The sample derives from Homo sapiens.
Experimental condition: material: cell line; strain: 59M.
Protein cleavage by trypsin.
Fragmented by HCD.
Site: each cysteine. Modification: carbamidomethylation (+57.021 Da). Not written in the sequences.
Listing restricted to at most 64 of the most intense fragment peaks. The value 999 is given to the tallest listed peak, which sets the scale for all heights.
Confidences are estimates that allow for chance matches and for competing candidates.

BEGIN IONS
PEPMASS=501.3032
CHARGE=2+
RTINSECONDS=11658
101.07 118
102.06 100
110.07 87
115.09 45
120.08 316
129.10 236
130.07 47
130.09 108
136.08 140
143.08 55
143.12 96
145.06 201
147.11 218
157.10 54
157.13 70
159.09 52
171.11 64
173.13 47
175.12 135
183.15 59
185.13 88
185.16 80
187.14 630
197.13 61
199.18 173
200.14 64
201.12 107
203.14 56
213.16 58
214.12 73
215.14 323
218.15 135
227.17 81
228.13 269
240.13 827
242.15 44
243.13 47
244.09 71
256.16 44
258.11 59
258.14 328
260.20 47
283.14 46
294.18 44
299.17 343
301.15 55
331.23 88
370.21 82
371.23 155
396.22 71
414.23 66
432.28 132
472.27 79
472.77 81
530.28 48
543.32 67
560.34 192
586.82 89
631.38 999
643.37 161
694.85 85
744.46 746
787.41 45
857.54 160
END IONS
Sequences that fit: {"[Carbamyl]-TLLAQTLAK": "very high, 99%"}
Mass error: +0.2 ppm | Matched intensity: 66% | Cleavages seen: 8 of 8 | Protein match: ATP-dependent clpX-like chaperone, mitochondrial (CLPX, O76031) | Position in protein: 300-308 | Organism: Homo sapiens | Order taken from the database: none
Peak labels:
101.07: imm(Q)
129.10: y(1)-H2O
130.09: y(1)-NH3
145.06: b(1)
147.11: y(1)
157.13: int(LA-CO)
185.13: int(LA)
187.14: int(TL-CO)
197.13: int(TL-H2O)
199.18: int(LL-CO)
200.14: y(2)-H2O
201.12: y(2)-NH3
215.14: int(TL)
218.15: y(2)
227.17: int(LL)
240.13: b(2)-H2O
258.14: b(2)
283.14: int(AQT-H2O)
301.15: int(AQT)
331.23: y(3)
371.23: b(3)
414.23: int(LAQT)
432.28: y(4)
543.32: y(5)-NH3
560.34: y(5)
631.38: y(6)
744.46: y(7)
857.54: y(8)